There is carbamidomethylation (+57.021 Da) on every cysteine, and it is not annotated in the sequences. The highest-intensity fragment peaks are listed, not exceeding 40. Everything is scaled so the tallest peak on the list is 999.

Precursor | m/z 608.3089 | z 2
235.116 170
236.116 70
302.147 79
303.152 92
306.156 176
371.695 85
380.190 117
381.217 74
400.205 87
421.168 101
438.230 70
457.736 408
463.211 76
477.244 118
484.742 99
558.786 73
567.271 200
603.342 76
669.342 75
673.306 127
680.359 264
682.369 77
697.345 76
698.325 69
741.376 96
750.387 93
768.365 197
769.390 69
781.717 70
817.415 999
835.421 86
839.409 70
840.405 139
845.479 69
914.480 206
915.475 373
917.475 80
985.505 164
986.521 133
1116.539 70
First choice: VMAPHLEGYAK - firm
Mods: none; Chemical formula: C55H86N14O15S; Calculated monoisotopic mass: 1214.6118 Da; Share of listed intensity explained: 62%; Backbone bonds with an ion: 8 of 10; Organism: Mus musculus
Marked peaks: 235.12 = internal-PH, 302.15 = b3, 306.16 = internal-APH, 380.19 = internal-HLE, 381.22 = y3, 400.21 = y7-H2O++, 421.17 = internal-EGYA, 438.23 = y4, 457.74 = y8++, 477.24 = internal-PHLE, 484.74 = y9-NH3++, 558.79 = y10++, 567.27 = y5, 680.36 = y6, 817.42 = y7, 835.42 = b8, 914.48 = y8, 985.51 = y9, 1116.54 = y10

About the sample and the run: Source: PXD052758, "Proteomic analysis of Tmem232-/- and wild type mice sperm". The sample analysed here came from Mus musculus. Digestion protease: trypsin. The mass spectrometer used for acquisition was timsTOF Pro. Fragment peaks have been charge-reduced to 1+ wherever their charge could be determined.